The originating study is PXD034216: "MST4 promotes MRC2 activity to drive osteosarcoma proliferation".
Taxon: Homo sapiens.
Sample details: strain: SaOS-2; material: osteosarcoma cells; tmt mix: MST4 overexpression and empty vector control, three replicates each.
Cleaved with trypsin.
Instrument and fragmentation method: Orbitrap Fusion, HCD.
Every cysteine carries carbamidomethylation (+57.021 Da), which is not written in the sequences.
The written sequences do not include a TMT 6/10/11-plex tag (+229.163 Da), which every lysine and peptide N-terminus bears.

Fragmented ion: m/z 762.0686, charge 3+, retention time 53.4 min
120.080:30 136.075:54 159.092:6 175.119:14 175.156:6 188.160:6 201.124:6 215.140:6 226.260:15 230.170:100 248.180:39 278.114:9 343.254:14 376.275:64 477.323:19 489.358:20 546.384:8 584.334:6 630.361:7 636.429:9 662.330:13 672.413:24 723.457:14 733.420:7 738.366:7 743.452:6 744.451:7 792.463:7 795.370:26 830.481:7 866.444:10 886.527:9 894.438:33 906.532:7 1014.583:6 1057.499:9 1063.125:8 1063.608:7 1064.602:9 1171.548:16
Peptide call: YSEEGVYNVQYSFIK
Estimated confidence: very high
Competing matches: none
Chemical formula: C101[13C]8H160N20[15N]2O31
Monoisotopic mass: 2283.1829 Da
Backbone bonds with an ion: 10 of 14
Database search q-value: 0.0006
Protein: Palmitoyl-protein thioesterase ABHD10, mitochondrial (ABHD10, Q9NUJ1)
Location: 209-223
Organism: Homo sapiens
Order taken from the database: Y1-G5
Interpreted peaks:
120.080 → imm. F
136.075 → imm. Y
230.170 → cleaved tag
278.114 → int YN
376.275 → y1
489.358 → y2
636.429 → y3
723.457 → y4
795.370 → b5
866.444 → a6
886.527 → y5
894.438 → b6
1014.583 → y6
1057.499 → b7
1171.548 → b8